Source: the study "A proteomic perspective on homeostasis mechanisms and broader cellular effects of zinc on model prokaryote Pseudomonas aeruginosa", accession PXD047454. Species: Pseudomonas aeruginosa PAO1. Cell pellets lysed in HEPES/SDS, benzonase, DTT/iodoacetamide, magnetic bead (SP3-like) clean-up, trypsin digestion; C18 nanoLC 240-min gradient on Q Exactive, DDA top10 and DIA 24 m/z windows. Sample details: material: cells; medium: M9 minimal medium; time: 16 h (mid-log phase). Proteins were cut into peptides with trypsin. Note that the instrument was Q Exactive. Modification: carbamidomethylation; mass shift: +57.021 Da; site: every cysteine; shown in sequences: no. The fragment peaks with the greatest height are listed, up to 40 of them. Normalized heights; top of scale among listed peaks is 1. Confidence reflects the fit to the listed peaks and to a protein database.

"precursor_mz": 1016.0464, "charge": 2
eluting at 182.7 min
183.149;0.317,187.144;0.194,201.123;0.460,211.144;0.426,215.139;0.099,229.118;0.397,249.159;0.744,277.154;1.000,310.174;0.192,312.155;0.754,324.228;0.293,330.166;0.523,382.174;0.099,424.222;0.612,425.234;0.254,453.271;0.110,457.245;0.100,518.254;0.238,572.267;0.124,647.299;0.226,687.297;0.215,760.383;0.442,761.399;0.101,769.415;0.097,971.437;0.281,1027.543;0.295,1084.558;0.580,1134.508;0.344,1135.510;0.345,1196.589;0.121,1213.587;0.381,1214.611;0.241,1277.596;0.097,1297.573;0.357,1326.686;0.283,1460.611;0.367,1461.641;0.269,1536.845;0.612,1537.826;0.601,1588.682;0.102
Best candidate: IYFAPLLEGPAVIENQEK
Certainty: 0.50
Runners-up: IYFAPLLEGPAVLENQEK - 0.50
These differ only by I and L, which have the same mass.
Identified fragments for the leading candidate:
| m/z | ion |
|---|---|
| 277.154 | b2+ |
| 249.159 | a2+ |
| 424.222 | b3+ |
| 1084.558 | y10+ |
| 760.383 | y6+ |
| 211.144 | int PL |
| 1213.587 | y11+ |
| 183.149 | int PL-CO |
| 1027.543 | y9+ |
| 324.228 | int PLL |
| 1326.686 | y12+ |
| 518.254 | y4+ |
| 647.299 | y5+ |
| 1196.589 | y11-NH3+ |
| 453.271 | int PLLE |
| 382.174 | int YFA |
Probably co-isolated: DLTLQYYYGNLDDFYK, charge 2, m/z 1015.97; its peaks: b2+ 229.118, y2+ 310.174, b3+ 330.166, y3+ 457.245, y4+ 572.267, y5+ 687.297, y9+ 1134.508, y10+ 1297.573, y12+ 1588.682